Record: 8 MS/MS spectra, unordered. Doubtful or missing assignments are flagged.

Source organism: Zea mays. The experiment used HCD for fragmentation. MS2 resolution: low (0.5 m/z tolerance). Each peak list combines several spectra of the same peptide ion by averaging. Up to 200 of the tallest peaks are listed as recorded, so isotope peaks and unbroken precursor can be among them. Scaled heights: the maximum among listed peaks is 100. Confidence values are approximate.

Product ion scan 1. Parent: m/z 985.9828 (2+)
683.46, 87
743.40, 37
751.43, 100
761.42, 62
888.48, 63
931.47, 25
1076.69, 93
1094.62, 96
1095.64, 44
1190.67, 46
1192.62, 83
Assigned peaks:
751.43,a8
1094.62,y12-H3PO4
683.46,y7
1192.62,y12
761.42,b8-H2O
1190.67,b13-H3PO4
Peptide: LSSSPHGIPTGSS(ph)PVGSVPK (confidence 0.45); LSSSPHGIPTGS(ph)SPVGSVPK (confidence 0.05)
Localization is not certain.

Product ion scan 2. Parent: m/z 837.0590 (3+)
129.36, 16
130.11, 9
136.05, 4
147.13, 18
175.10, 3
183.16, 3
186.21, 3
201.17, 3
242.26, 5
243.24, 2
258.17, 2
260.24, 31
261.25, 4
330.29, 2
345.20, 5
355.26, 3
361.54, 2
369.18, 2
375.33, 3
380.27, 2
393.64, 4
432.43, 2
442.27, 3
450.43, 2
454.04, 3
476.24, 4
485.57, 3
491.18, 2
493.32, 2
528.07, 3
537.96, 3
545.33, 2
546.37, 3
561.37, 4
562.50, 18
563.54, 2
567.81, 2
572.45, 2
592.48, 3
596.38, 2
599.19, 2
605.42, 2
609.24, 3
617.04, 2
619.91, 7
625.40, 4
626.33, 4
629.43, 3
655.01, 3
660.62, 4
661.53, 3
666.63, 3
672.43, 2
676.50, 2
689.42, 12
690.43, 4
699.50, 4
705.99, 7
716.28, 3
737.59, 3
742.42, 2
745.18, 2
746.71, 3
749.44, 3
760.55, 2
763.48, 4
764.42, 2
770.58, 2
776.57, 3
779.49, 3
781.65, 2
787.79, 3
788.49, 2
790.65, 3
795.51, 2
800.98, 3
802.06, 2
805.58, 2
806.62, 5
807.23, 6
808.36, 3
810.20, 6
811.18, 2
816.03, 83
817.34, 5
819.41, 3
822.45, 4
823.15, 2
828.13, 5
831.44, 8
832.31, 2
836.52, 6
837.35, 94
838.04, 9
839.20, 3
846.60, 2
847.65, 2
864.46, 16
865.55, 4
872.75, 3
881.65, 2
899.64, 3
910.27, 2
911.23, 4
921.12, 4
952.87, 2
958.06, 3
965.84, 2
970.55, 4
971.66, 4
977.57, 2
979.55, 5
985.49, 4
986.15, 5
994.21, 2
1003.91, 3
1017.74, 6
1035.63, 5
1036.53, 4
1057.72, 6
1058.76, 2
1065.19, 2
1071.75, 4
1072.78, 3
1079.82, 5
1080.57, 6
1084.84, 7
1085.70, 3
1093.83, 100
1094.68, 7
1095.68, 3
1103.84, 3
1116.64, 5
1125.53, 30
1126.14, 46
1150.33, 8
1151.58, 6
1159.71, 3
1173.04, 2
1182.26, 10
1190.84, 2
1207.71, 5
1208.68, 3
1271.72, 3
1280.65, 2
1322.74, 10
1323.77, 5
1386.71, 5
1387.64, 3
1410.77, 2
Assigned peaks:
260.24,y2
1125.53,b19^2
562.50,y9^2
147.13,y1
689.42,b5
1182.26,b20^2
831.44,prec-H2O^3
1386.71,b12
690.43,b5 13C
561.37,b4
476.24,y4
970.55,b8
1271.72,b11
1387.64,b12 13C
375.33,y3
605.42,y5
1410.77,y12
Peptide: M(ox)REQQPLAEGDDTRFNETDIK (confidence 0.99)
Mods: oxidation on M1; Molecular formula: C103H165N31O40S; Calculated mass: 2508.1551 Da; Intensity explained: 17%; Order taken from the database: M1-Q4, P6-A8, G10-D11, T13-N16

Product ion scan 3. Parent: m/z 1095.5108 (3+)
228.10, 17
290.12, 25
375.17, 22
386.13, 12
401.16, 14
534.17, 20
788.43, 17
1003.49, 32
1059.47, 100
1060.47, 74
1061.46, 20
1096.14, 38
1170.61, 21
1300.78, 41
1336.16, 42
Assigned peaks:
1059.47,y8
1060.47,y8 13C
534.17,y4
401.16,y3-H2O
Peptide: LVTMGLGGEGYLNFMGN(deam)EFGHPEWIDFPR (confidence 0.30); LVTMGLGGEGYLN(deam)FMGNEFGHPEWIDFPR (confidence 0.30)
Localization is not certain.

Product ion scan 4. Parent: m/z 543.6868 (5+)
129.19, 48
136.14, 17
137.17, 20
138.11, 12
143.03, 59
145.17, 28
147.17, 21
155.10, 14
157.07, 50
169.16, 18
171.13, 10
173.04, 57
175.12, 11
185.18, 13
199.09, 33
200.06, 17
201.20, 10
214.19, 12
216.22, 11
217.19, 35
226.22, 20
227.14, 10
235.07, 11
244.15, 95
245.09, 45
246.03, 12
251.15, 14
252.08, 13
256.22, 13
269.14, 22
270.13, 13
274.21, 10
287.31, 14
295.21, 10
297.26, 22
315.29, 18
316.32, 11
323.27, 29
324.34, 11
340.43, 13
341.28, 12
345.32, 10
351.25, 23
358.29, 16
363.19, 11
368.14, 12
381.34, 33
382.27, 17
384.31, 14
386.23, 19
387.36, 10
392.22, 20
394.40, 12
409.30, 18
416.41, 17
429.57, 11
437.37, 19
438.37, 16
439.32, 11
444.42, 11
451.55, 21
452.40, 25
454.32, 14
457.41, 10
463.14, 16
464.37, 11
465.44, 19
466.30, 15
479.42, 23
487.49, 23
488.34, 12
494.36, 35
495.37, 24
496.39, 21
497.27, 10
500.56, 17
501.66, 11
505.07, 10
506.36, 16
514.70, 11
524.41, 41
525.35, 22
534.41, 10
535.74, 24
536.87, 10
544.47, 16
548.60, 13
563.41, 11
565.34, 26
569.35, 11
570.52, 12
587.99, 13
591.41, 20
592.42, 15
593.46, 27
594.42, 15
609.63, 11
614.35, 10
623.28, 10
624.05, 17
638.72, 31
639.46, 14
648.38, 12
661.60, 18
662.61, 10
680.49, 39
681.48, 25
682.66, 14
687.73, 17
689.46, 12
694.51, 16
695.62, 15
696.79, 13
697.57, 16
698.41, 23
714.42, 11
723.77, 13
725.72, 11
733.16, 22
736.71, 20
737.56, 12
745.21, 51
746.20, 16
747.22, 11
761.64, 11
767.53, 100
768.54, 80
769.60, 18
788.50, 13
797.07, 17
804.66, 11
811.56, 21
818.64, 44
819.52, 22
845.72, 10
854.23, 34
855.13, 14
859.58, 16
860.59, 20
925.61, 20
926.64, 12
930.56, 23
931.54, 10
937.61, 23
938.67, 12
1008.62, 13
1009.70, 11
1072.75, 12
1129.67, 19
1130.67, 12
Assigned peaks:
767.53,y7
244.15,b3 or y2
173.04,b2
745.21,b16^2
129.19,y1-H2O
818.64,b17^2
524.41,y15^3
680.49,y6
494.36,y4
854.23,b18^2
381.34,y3
593.46,y5
937.61,y9
147.17,y1
226.22,y2-H2O or b3-H2O
386.23,b5
1129.67,y22^2
155.10,b2-H2O
1008.62,y10
938.67,y9 13C
Peptide: N(deam)GAAAADGHKPGPVPFFAAGISSVLHPK (confidence 0.99)
Mods: deamidation on N1; Molecular formula: C124H188N34O35; Calculated mass: 2713.3976 Da; Intensity explained: 25%; Order taken from the database: N1-G2, D7-P13, V14-F16, G20-I21, H26-P27

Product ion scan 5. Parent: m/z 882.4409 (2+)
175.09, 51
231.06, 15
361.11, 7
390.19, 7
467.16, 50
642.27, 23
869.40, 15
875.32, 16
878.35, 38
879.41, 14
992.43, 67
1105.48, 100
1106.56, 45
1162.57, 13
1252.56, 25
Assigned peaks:
1105.48,y10
992.43,y9
175.09,y1
1106.56,y10 13C
878.35,y8
1252.56,y11
642.27,b5-NH3
869.40,b7-NH3
879.41,y8 13C
Peptide: QFVHM(ox)LNSTLTATER (confidence 0.90)
Mods: oxidation on M5; Molecular formula: C75H122N22O25S; Calculated mass: 1762.8672 Da; Intensity explained: 78%; Order taken from the database: Q1-H4, S8-E14

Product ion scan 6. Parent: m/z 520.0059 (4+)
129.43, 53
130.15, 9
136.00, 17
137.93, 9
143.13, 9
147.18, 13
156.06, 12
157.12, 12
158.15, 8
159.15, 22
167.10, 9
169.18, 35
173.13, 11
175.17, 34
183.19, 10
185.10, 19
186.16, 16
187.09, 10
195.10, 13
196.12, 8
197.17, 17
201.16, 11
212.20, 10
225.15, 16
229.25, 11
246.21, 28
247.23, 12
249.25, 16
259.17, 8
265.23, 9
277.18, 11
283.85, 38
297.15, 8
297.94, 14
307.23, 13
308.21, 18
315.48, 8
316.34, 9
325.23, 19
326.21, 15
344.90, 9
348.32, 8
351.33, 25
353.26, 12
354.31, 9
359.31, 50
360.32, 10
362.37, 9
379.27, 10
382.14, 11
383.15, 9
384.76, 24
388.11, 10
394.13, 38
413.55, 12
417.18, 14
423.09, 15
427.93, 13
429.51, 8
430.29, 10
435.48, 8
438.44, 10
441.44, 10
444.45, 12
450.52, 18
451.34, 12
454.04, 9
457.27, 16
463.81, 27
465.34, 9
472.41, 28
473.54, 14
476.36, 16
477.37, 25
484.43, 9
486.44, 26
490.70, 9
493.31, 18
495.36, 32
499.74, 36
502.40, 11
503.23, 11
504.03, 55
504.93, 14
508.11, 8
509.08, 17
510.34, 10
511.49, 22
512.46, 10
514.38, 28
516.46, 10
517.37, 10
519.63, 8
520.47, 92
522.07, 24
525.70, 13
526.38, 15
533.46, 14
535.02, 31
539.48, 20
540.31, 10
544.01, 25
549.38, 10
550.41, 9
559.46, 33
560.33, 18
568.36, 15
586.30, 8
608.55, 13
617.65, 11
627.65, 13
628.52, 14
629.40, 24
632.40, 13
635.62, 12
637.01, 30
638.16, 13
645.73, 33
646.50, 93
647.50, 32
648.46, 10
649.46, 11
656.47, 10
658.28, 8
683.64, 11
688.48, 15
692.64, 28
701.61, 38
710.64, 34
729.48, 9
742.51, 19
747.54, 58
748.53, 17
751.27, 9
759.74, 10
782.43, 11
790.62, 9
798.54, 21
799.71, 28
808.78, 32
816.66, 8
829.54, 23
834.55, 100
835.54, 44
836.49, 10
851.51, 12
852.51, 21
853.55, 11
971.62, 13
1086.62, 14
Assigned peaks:
834.55,y8
646.50,y6
747.54,y7
359.31,y3
835.54,y8 13C
710.64,y13^2
175.17,y1
559.46,y5
645.73,y12^2
808.78,y15^2
647.50,y6 13C
472.41,y4
246.21,y2
486.44,y9^2
544.01,y10^2
748.53,y7 13C
1086.62,y10
971.62,y9
617.65,y11^2
229.25,y2-NH3
277.18,b2
360.32,y3 13C
729.48,y7-H2O
259.17,b2-H2O
Peptide: M(ox)EGKPVEGFN(deam)HSTSSLLAR (confidence 0.99)
Mods: oxidation on M1 and deamidation on N10; Molecular formula: C88H141N25O31S; Calculated mass: 2075.9946 Da; Intensity explained: 27%; Order taken from the database: M1-E2, G3-K4, P5-V6

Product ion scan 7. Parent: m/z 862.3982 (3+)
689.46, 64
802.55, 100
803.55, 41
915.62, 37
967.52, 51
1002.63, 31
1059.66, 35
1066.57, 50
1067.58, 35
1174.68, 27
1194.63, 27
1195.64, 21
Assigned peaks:
802.55,y8
689.46,y7
967.52,b7
1066.57,b8
803.55,y8 13C
915.62,y9
1067.58,b8 13C
1059.66,y11
1002.63,y10
1174.68,y12
1194.63,b9
1195.64,b9 13C
Peptide: LFFHDC(cam)FVQGC(cam)DGSILLDAGGEK (confidence 0.90)
Mods: carbamidomethylation on C6 and carbamidomethylation on C11; Molecular formula: C114H169N29O36S2; Calculated mass: 2584.1726 Da; Intensity explained: 100%; Order taken from the database: L1-F7, G10-C11, L17-K23

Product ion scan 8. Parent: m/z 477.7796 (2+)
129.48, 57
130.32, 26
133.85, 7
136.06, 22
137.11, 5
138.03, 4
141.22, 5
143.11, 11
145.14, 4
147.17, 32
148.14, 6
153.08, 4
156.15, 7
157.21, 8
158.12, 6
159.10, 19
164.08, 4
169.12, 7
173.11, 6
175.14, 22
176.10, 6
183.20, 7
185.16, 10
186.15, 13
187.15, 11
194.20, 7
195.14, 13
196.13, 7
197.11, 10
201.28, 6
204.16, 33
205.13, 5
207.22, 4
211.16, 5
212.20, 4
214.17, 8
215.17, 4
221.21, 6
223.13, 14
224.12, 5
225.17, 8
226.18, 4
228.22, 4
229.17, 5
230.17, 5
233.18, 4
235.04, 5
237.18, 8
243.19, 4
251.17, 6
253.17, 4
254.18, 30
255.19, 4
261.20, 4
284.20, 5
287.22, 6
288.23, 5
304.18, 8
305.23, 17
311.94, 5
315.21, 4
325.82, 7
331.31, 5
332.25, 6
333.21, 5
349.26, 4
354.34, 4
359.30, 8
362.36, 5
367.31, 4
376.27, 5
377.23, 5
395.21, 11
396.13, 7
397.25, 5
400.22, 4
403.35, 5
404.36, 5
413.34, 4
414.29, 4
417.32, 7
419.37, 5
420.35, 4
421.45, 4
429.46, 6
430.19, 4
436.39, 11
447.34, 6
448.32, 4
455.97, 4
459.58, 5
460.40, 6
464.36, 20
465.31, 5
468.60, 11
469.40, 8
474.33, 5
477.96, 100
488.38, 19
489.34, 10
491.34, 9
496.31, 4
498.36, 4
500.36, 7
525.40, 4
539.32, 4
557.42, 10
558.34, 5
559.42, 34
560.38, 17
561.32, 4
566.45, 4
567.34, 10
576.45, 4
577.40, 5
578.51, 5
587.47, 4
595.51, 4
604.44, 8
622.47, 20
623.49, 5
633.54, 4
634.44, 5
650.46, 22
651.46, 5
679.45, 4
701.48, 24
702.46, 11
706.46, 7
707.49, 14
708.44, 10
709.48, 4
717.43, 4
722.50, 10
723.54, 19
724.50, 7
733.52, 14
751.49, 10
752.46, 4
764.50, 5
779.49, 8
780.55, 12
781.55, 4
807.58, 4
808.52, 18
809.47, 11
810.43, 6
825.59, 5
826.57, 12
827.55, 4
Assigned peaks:
204.16,y2
147.17,y1
254.18,b2
701.48,y6
650.46,b5
464.36,b4
159.10,W immonium
808.52,b7
305.23,y3
733.52,b6-H2O
186.15,y2-H2O
809.47,b7 13C
702.46,y6 13C
751.49,b6
491.34,y4
237.18,b2-NH3
604.44,y5
447.34,b4-NH3
287.22,y3-H2O
651.46,b5 13C
474.33,y4-NH3
465.31,b4 13C
752.46,b6 13C
Peptide: PRPIWTGK (confidence 0.99)
Mods: none; Molecular formula: C45H71N13O10; Calculated mass: 953.5447 Da; Intensity explained: 24%; Order taken from the database: P1-R2